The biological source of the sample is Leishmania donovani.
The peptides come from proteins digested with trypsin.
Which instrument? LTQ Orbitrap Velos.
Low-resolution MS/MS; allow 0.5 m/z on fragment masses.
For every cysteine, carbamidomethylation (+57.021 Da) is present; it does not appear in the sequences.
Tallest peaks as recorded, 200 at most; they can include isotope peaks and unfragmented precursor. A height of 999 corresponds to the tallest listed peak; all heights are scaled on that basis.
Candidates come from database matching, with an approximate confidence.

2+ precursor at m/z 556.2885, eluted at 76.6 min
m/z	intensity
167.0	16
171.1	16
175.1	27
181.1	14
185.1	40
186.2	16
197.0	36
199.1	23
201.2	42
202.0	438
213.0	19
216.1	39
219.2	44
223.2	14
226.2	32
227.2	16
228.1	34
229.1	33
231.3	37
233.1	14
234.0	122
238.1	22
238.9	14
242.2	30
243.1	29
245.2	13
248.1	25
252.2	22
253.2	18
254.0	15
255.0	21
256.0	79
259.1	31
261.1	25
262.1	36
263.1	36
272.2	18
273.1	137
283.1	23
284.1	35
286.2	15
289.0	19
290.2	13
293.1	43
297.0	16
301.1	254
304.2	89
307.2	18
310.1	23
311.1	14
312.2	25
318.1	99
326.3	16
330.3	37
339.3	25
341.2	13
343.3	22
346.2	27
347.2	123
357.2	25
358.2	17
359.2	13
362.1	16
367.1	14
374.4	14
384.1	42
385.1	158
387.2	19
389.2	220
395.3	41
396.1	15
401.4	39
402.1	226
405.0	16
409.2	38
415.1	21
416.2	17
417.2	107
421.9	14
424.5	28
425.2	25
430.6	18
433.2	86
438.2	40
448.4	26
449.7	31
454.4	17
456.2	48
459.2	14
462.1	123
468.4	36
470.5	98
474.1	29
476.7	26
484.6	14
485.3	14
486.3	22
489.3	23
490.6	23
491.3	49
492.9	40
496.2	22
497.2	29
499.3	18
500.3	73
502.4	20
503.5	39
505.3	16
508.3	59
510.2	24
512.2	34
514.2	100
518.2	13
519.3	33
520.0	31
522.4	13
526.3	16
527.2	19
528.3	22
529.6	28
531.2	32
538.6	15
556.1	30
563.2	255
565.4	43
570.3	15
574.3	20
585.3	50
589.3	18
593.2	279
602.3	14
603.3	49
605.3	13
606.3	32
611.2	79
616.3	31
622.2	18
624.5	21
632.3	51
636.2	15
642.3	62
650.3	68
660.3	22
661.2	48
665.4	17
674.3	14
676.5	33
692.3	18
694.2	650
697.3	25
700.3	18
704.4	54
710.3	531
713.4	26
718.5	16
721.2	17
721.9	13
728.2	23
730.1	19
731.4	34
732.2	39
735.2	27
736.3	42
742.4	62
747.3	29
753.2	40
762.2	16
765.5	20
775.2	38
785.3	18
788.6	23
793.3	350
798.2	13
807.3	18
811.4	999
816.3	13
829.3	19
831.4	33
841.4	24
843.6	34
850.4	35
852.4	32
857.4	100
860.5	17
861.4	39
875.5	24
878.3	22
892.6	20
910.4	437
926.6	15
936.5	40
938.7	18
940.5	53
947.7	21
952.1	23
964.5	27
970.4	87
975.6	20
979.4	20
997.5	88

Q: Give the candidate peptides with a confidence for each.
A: SNVTFTDISK
Chance of being right: 99%

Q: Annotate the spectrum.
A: b2-NH3 = 185.1, b2 = 202.0, y2 = 234.0, a3 = 273.1, b3-H2O = 283.1, b3-NH3 = 284.1, b3 = 301.1, y3 = 347.2, b4-H2O = 384.1, b4-NH3 = 385.1, b4 = 402.1, y4 = 462.1, y5 = 563.2, b6 = 650.3, y6 = 710.3, b7-H2O = 747.3, y7 = 811.4, b8 = 878.3, y8 = 910.4

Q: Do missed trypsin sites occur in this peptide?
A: Missed cleavages: none.

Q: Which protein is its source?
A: Aminopeptidase, putative (CGC21_0925, A0A3S7WRP1), residues 27 to 36; number of other genes with the same peptide: 3.

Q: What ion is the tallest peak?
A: The signal at m/z 811.4 corresponds to y7, namely the last 7 residues (TFTDISK), charge 1+.